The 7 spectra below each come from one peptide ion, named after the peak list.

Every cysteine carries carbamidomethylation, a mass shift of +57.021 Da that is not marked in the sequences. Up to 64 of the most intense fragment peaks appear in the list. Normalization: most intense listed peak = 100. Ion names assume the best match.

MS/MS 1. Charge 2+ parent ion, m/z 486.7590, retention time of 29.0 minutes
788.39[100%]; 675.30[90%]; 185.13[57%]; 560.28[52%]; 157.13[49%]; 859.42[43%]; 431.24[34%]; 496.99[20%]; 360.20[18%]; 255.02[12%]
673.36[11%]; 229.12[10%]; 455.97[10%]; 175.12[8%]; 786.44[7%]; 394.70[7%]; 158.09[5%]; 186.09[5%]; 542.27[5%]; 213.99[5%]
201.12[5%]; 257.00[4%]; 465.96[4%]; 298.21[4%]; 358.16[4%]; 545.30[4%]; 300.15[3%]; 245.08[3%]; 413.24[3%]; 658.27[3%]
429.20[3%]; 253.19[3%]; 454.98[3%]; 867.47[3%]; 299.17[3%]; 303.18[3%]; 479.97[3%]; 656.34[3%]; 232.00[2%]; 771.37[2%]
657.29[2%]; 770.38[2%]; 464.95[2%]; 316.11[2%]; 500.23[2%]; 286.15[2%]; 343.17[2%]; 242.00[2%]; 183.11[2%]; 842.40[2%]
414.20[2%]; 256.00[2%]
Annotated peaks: 157.13 is a2, 158.09 is y1-NH3, 175.12 is y1, 185.13 is b2, 186.09 is GQ internal, 201.12 is LD-CO internal, 229.12 is LD internal, 245.08 is DE internal, 286.15 is y2-NH3, 298.21 is b3, 300.15 is ALD internal, 303.18 is y2, 316.11 is DEA internal, 343.17 is y3-NH3, 358.16 is LDE internal, 360.20 is y3, 394.70 is y7 2+, 413.24 is b4, 429.20 is ALDE internal, 431.24 is y4, 542.27 is y5-H2O, 560.28 is y5, 657.29 is y6-H2O, 658.27 is y6-NH3, 675.30 is y6, 770.38 is y7-H2O, 771.37 is y7-NH3, 788.39 is y7, 842.40 is y8-NH3, 859.42 is y8
Best candidate: LALDEAGQR
Reliability: 99%
Protein match: Plasma membrane ascorbate-dependent reductase CYBRD1 (CYBRD1, Q53TN4); Species: Homo sapiens

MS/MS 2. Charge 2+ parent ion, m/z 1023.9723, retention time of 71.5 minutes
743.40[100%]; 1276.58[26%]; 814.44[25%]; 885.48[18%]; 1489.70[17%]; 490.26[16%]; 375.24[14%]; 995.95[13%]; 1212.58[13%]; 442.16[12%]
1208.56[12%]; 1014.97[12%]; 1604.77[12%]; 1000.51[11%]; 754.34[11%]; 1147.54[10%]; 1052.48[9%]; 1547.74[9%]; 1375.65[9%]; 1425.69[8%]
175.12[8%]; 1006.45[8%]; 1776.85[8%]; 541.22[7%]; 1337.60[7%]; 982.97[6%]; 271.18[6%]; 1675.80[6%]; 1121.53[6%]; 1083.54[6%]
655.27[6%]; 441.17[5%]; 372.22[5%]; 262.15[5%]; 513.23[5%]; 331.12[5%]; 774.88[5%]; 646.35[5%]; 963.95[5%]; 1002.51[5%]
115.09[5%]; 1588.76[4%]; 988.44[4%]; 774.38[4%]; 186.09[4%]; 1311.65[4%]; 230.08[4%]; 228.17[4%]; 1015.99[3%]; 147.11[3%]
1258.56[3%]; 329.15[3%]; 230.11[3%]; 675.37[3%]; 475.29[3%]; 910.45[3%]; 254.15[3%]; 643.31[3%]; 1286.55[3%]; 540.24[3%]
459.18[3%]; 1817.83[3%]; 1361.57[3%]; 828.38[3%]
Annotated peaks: 175.12 is y1, 230.08 is GGD internal, 230.11 is b2, 254.15 is PGV internal, 262.15 is y2, 329.15 is DVN internal, 331.12 is TGGD internal, 375.24 is y3, 441.17 is b5-H2O, 442.16 is b5-NH3, 459.18 is b5, 490.26 is y4, 540.24 is b6-H2O, 541.22 is b6-NH3, 646.35 is y6, 655.27 is b7-NH3, 743.40 is y7, 754.34 is b8-NH3, 814.44 is y8, 885.48 is y9, 1000.51 is y10, 1014.97 is precursor-H2O 2+, 1083.54 is y11-CH4SO, 1147.54 is y11, 1212.58 is y12-CH4SO, 1258.56 is y12-H2O, 1276.58 is y12, 1311.65 is y13-CH4SO, 1337.60 is b14-CH4SO, 1375.65 is y13, 1425.69 is y14-CH4SO, 1489.70 is y14, 1588.76 is y15, 1817.83 is y18
Best candidate: QTGGDVNVEM[Oxidation]DAAPGVDLSR
Reliability: 99%
Protein match: Keratin, type I cytoskeletal 16 (KRT16, P08779); Species: Homo sapiens

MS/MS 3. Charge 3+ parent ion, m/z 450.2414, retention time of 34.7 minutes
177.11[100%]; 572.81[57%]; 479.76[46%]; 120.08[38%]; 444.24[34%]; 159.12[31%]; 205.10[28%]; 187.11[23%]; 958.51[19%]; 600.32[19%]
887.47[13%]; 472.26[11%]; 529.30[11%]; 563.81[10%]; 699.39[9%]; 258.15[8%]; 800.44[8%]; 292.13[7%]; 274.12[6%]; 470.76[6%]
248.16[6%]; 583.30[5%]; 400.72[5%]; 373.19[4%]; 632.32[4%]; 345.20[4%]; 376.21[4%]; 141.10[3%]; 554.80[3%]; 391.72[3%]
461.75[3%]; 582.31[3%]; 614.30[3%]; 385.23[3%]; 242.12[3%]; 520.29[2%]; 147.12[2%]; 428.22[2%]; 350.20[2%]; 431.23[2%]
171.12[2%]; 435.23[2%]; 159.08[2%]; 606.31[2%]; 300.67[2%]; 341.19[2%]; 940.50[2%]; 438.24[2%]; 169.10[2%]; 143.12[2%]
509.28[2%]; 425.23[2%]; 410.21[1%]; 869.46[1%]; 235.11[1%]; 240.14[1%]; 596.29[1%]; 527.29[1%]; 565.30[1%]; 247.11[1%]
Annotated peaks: 120.08 is immonium F, 143.12 is LG-CO internal, 147.12 is y1, 171.12 is LG internal, 177.11 is a2, 205.10 is b2, 235.11 is FS internal, 240.14 is SLG-H2O internal, 248.16 is y2, 258.15 is SLG internal, 274.12 is b3-H2O, 292.13 is b3, 385.23 is y3, 472.26 is y4, 632.32 is b7-H2O
Best candidate: GFSLGSTVKSHTK
Reliability: 90%

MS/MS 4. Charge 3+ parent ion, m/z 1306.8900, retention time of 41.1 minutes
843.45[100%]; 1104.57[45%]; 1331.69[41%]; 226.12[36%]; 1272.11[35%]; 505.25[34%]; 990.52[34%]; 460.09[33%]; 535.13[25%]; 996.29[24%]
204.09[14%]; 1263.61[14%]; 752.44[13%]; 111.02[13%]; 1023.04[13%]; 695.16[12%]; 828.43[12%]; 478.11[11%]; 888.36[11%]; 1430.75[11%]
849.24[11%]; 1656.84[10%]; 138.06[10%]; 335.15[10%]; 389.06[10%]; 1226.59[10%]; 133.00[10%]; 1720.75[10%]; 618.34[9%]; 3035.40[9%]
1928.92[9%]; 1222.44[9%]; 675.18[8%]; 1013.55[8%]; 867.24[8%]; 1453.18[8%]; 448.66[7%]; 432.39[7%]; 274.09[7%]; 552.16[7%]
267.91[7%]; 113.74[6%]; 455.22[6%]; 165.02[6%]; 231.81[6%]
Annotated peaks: 226.12 is PQ internal, 335.15 is y2, 505.25 is y4, 618.34 is y5, 828.43 is y14 2+, 843.45 is y7, 990.52 is y8, 1104.57 is y9, 1263.61 is y22-NH3 2+, 1272.11 is y22 2+, 1331.69 is y11, 1430.75 is y12
Best candidate: CCSAGCATFCSLPNDKEGSCPQVNINFPQLGLCR as its M+1 isotope
Reliability: 90%
Protein match: WAP four-disulfide core domain protein 2 (WFDC2, Q14508); Species: Homo sapiens

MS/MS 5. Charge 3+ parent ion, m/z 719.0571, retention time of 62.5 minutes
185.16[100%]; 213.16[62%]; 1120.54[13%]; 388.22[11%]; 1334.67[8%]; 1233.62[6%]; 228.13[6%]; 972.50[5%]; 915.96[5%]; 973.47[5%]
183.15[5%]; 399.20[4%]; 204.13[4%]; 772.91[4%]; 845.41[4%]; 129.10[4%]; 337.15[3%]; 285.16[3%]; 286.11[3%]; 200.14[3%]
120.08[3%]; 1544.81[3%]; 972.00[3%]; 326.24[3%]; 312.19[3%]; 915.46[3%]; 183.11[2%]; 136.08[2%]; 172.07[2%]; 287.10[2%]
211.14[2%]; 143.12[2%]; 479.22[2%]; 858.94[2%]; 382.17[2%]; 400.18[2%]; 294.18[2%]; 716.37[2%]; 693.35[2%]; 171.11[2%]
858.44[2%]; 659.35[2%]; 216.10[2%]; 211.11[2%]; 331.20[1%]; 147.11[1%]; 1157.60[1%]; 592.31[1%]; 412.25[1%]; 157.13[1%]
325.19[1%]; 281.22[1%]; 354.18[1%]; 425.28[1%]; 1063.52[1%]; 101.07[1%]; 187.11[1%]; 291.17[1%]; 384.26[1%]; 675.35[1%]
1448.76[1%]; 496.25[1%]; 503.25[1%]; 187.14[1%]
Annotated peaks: 120.08 is immonium F, 185.16 is a2, 213.16 is b2, 326.24 is b3, 772.91 is y13 2+, 858.44 is y15 2+, 858.94 is y15 2+ isotope, 915.46 is y16 2+, 915.96 is y16 2+ isotope, 972.00 is y17 2+, 972.50 is y17 2+ isotope, 973.47 is y8, 1120.54 is y9, 1233.62 is y10, 1334.67 is y11, 1544.81 is y13
Best candidate: LVINGNPITIFQ[Deamidated]ERDPSKI
Reliability: 90%
Protein match: Glyceraldehyde-3-phosphate dehydrogenase (GAPDH, P04406); Species: Homo sapiens

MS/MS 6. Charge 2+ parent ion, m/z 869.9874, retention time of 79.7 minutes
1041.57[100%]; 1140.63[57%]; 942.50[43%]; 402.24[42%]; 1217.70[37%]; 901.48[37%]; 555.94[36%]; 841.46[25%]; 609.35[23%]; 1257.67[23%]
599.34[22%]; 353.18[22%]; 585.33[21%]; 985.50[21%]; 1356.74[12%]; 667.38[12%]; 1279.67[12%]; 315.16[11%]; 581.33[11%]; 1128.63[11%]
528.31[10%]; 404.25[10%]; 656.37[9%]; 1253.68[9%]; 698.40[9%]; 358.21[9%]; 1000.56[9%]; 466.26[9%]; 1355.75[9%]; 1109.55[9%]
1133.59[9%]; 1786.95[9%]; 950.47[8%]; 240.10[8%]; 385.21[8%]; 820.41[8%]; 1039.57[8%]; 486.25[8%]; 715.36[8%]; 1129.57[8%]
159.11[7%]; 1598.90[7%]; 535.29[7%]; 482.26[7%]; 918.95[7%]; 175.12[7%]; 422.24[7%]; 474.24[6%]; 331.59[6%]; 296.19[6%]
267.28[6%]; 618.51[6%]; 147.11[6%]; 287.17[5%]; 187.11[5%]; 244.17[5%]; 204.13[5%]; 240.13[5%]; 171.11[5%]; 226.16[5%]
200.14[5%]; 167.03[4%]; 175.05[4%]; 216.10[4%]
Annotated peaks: 147.11 is y1, 171.11 is b2, 244.17 is y2, 315.16 is VTN internal, 358.21 is y3, 385.21 is b4, 486.25 is b5, 528.31 is y5, 581.33 is b6-H2O, 585.33 is y6, 599.34 is b6, 656.37 is y7, 698.40 is b7, 841.46 is y9, 942.50 is y10, 1041.57 is y11, 1140.63 is y12
Best candidate: LGVDTLVVTNAAGGLNPK
Reliability: 99%
Protein match: Purine nucleoside phosphorylase (PNP, P00491); Species: Homo sapiens

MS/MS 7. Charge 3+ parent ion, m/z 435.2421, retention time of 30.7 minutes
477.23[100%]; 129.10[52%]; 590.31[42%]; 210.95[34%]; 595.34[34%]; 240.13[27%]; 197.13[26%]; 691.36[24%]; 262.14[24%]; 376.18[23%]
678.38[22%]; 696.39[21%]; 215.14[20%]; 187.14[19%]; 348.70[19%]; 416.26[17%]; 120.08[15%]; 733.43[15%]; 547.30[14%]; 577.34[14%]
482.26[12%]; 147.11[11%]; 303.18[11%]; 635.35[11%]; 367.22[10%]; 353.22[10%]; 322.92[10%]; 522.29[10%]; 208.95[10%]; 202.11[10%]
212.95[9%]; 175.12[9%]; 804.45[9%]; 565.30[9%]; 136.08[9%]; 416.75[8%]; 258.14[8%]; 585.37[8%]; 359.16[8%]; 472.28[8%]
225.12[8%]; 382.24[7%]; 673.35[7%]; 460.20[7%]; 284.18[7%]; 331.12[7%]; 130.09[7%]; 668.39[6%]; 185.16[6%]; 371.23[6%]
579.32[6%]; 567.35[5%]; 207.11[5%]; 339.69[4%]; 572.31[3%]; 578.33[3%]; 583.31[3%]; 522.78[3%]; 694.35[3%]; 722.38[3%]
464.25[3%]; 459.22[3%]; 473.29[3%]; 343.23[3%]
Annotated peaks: 129.10 is y1-H2O, 130.09 is y1-NH3, 147.11 is y1, 187.14 is IT-CO internal, 197.13 is IT-H2O internal, 215.14 is IT internal, 240.13 is b2-H2O, 258.14 is b2, 262.14 is y2, 331.12 is TND internal, 343.23 is KIT internal, 359.16 is y3-NH3, 376.18 is y3, 459.22 is y4-H2O, 460.20 is y4-NH3, 477.23 is y4, 572.31 is y5-H2O, 590.31 is y5, 673.35 is y6-H2O, 691.36 is y6, 804.45 is y7
Best candidate: KENKITITNDK
Reliability: 90%

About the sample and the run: Taxonomy: Homo sapiens. Acquired with HCD fragmentation.